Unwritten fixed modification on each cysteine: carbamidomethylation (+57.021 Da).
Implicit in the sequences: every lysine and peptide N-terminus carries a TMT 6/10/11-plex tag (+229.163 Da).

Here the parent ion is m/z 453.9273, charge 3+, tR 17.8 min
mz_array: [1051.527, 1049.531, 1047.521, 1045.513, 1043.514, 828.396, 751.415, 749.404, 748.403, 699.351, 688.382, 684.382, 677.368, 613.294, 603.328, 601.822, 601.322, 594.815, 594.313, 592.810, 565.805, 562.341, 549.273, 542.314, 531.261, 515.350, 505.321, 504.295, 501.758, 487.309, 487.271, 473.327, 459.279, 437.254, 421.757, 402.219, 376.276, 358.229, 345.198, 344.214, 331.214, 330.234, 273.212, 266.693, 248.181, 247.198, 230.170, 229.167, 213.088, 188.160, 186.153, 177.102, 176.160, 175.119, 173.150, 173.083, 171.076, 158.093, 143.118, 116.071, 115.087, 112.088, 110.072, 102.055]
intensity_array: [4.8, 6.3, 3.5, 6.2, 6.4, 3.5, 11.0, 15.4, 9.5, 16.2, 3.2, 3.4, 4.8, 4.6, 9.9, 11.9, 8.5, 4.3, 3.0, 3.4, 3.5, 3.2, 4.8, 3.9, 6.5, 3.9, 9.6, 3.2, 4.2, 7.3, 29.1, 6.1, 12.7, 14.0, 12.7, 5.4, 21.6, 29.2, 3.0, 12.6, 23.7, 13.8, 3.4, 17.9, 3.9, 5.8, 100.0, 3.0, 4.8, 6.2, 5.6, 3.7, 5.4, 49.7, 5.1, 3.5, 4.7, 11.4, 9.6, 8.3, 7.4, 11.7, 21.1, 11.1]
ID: QEPDEKR [0.98]
Mods: only the fixed ones | Chemical formula: C52[13C]8H100N14[15N]2O19 | Matched intensity: 51% | Cleavages seen: 5 of 6
Interpreted peaks:
y1	175.119
y2(2+)	266.693
y3(2+)	331.214
y5(2+)	437.254
b1	358.229
b2	487.271
b4	699.351
b5	828.396
y1-NH3	158.093
y2-NH3	515.350
a1	330.234
a2	459.279
immonium E	102.055
immonium R-NH3	112.088
cleaved tag	230.170

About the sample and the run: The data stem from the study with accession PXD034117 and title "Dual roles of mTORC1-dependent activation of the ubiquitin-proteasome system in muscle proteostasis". The sample was prepared from Mus musculus. Sample details: material: skeletal muscle. Digestion of the proteins employed trypsin. Mass spectrometer used: Q Exactive HF.